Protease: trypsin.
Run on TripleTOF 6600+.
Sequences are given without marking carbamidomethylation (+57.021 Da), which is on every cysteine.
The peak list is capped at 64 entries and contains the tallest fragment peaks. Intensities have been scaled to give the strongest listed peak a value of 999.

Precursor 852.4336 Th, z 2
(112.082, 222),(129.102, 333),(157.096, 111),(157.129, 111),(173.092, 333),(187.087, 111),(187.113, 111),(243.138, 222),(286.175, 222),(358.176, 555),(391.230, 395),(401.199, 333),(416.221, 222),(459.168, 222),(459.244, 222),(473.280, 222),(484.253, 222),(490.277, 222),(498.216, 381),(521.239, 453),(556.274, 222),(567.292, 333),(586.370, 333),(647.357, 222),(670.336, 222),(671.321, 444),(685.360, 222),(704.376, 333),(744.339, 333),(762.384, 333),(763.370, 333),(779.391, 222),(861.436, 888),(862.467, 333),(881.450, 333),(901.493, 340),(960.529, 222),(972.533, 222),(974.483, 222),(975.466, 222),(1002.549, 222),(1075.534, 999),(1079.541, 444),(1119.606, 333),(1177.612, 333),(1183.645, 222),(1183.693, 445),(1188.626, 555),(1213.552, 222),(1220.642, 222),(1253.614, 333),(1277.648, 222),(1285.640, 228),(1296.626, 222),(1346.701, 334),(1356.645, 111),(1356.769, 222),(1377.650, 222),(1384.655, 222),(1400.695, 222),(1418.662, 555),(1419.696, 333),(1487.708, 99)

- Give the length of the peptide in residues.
  A total of 15 residues.

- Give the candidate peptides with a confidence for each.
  {"TAIDDLDVVDQQPFK": "very likely"}

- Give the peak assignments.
  129.102 (y1-H2O) | 173.092 (b2) | 286.175 (b3) | 391.230 (y3) | 401.199 (b4) | 459.168 (internal-DDLD) | 498.216 (b5-H2O) | 647.357 (y5) | 744.339 (b7) | 762.384 (y6) | 861.436 (y7) | 960.529 (y8) | 1075.534 (y9) | 1188.626 (y10) | 1285.640 (y11-H2O) | 1400.695 (y12-H2O) | 1418.662 (y12)

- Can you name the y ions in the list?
  y3, y5, y6, y7, y8, y9, y10 and y12.